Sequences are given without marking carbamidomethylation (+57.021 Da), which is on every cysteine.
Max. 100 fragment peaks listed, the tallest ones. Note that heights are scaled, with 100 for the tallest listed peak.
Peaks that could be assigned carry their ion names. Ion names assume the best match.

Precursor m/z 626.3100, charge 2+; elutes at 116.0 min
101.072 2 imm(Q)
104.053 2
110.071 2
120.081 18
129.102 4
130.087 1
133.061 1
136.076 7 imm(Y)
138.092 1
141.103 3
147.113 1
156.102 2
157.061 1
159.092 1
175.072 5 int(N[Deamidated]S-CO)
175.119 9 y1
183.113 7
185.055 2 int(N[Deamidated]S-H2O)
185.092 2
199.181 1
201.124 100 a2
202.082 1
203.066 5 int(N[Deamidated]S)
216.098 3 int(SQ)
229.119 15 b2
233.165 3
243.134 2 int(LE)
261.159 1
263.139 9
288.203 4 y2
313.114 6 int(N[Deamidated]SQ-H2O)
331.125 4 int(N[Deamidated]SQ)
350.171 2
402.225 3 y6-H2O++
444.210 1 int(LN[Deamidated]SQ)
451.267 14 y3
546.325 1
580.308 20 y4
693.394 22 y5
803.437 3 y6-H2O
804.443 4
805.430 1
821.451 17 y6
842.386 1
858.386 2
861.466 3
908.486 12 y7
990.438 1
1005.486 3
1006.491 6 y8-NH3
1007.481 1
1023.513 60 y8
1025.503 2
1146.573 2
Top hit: DLN[Deamidated]SQLEYLR (confidence 90%)
Precursor mass error: -7.1 ppm
Share of listed intensity explained: 79%
From protein: Structural maintenance of chromosomes flexible hinge domain-containing protein 1 (SMCHD1, A6NHR9)
Location: 1925-1934
Observed mass: 1250.605 Da
Stretches of unproven order: D1-L2

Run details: Taxonomy: Homo sapiens. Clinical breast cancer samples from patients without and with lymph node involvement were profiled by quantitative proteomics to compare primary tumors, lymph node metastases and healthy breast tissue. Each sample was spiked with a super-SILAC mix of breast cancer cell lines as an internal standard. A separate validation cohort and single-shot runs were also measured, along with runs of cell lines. Recorded for this sample: material: cell line. Proteins were proteolysed with trypsin. Note that fragmentation was by HCD.